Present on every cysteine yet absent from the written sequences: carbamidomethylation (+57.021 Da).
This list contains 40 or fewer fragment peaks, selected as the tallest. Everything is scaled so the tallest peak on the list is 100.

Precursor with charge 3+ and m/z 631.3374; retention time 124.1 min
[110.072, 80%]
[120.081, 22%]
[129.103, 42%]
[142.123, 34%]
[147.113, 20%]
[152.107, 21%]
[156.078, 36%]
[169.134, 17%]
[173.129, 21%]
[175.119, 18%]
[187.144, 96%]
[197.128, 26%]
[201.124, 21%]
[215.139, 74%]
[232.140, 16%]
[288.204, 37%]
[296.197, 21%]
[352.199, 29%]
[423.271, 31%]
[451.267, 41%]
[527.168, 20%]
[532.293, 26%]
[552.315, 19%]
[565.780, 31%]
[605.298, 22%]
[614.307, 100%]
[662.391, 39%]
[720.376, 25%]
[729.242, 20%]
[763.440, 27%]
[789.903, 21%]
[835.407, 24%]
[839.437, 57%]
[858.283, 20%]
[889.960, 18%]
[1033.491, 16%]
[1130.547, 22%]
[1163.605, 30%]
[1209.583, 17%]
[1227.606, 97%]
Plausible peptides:
#1 LTVTLHPPPTDSTLRP[+15.9949]M (75%)
#2 LTVTLHPPPTDSTLRPM[+15.9949] (20%)
Taxon: Homo sapiens
Fragment ions for the leading candidate:
m/z 110.072: Imm-H
m/z 173.129: int(TV-28)
m/z 187.144: a2
m/z 197.128: b2-18
m/z 201.124: int(TV)
m/z 215.139: b2
m/z 296.197: b3-18
m/z 352.199: int(TLH)
m/z 451.267: int(VTLH)
m/z 532.293: y4
m/z 565.780: y10^2+
m/z 605.298: y11-18^2+
m/z 614.307: y11^2+
m/z 720.376: y6
m/z 789.903: y14^2+
m/z 835.407: y7
m/z 839.437: y15^2+
m/z 889.960: y16^2+
m/z 1033.491: y9
m/z 1130.547: y10
m/z 1227.606: y11

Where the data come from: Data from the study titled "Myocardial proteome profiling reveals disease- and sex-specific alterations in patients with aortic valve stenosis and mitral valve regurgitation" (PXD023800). Source species: Homo sapiens. Sample details: run type: pooled QC; method: Q Exactive HF-X, label-free data-dependent acquisition, unfractionated. Digestion was done with trypsin. Precursor fragmentation: HCD.